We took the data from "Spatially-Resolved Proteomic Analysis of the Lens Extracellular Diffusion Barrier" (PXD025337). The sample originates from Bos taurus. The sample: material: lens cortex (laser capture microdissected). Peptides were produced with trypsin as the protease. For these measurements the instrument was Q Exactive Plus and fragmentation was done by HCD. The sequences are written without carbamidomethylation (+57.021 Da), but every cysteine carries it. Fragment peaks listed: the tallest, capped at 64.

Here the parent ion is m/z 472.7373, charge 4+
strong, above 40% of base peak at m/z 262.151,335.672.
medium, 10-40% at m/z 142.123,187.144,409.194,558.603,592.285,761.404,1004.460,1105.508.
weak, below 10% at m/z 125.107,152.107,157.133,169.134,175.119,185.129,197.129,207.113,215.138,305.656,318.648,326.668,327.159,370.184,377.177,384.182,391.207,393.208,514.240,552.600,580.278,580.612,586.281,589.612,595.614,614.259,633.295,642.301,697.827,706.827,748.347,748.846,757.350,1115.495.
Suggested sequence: LTSFRPVACAN(+0.98)HRDSR
P(correct): 0.90
Other contenders: n/a
Modified residues: deamidation on N11
Monoisotopic mass: 1886.9170 Da
Backbone bonds with an ion: 7 of 15
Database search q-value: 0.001
Organism: Bos taurus
Fragment annotation: 335.67 (y5(2+)), 262.15 (y2), 409.19 (int N(+0.98)HR), 187.14 (a2), 592.29 (y15(3+)), 558.60 (y14(3+)), 327.16 (y5-NH3(2+)), 215.14 (b2), 642.30 (y11(2+)), 197.13 (b2-H2O), 175.12 (y1), 391.21 (int SFR), 377.18 (y3), 633.30 (y11-H2O(2+)), 614.26 (int PVACAN(+0.98)), 384.18 (y6-H2O(2+)), 326.67 (y5-H2O(2+))